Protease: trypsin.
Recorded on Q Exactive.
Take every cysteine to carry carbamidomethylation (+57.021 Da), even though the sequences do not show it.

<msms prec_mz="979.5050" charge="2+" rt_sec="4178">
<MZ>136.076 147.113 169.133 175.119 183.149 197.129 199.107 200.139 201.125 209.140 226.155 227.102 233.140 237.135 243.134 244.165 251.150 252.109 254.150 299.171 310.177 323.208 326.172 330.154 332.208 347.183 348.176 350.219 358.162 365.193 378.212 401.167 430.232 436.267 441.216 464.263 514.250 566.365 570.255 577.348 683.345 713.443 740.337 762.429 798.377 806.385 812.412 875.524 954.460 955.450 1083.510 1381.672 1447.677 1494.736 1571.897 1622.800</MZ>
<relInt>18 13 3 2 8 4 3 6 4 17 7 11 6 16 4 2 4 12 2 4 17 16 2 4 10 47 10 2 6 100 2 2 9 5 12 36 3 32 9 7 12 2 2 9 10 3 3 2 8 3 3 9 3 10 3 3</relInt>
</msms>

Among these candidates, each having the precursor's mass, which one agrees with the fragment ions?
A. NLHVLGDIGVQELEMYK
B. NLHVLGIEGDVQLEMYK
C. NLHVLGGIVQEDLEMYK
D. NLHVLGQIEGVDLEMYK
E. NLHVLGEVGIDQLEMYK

Which one? D, NLHVLGQIEGVDLEMYK. Looking at matched b and y ions, we get 10 for A, 10 for B, 11 for C, 15 for D and 10 for E.

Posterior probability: 99%
Labelled peaks:
- 136.076: imm. Y
- 147.113: y1
- 200.139: a2
- 209.140: int(HV-28)
- 237.135: int(HV)
- 243.134: int(IE)
- 251.150: int(LH)
- 299.171: int(LGQ)
- 310.177: y2
- 347.183: b3-18
- 350.219: int(LHV)
- 358.162: int(DLE)
- 365.193: b3
- 401.167: int(EGVD)
- 436.267: a4
- 441.216: y3
- 464.263: b4
- 570.255: y4
- 577.348: b5
- 683.345: y5
- 762.429: b7
- 798.377: y6
- 875.524: b8
- 954.460: y8
- 1083.510: y9
- 1381.672: y12
- 1494.736: y13